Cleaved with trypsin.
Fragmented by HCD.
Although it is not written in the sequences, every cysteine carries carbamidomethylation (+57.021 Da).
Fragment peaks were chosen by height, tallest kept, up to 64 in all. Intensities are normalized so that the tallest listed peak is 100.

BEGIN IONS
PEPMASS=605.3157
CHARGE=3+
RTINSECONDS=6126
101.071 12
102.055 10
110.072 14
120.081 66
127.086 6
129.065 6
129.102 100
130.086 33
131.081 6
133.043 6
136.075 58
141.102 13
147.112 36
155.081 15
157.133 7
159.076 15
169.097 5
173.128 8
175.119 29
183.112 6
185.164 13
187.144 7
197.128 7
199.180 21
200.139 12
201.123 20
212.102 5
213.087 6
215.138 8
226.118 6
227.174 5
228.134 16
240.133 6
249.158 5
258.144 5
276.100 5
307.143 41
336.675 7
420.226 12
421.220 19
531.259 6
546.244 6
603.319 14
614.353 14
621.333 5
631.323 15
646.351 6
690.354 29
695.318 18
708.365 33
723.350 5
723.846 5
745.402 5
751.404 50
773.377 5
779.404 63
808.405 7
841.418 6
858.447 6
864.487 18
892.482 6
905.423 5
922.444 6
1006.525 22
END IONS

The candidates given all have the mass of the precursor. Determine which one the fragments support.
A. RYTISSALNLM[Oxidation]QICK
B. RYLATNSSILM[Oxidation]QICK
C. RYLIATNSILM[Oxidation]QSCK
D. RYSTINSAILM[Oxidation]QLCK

The peptide is RYTISSALNLM[Oxidation]QICK (A). For the b and y ions, the match counts are 12 for A, 6 for B, 2 for C and 7 for D.

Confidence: 99%
What each peak is: 129.102 (y(1)-H2O), 779.404 (b(7)), 136.075 (imm Y), 751.404 (a(7)), 307.143 (y(2)), 147.112 (y(1)), 130.086 (y(1)-NH3), 708.365 (b(6)), 690.354 (b(6)-H2O), 1006.525 (b(9)), 201.123 (internal-IS), 421.220 (b(3)), 695.318 (y(5)), 864.487 (a(8)), 228.134 (internal-LN), 159.076 (internal-SA), 631.323 (y(5)-CH4SO), 603.319 (b(5)-H2O), 200.139 (internal-LN-CO), 101.071 (imm Q), 420.226 (y(3)), 215.138 (internal-TI), 173.128 (internal-IS-CO), 197.128 (internal-TI-H2O), 808.405 (y(6)), 187.144 (internal-TI-CO), 531.259 (y(4)-NH3), 892.482 (b(8)), 131.081 (internal-SA-CO), 922.444 (y(7)), 858.447 (y(7)-CH4SO), 183.112 (internal-IS-H2O), 133.043 (imm C(cam)), 905.423 (y(7)-NH3), 276.100 (internal-M[Oxidation]Q), 745.402 (b(13)-H2O++), 621.333 (b(5))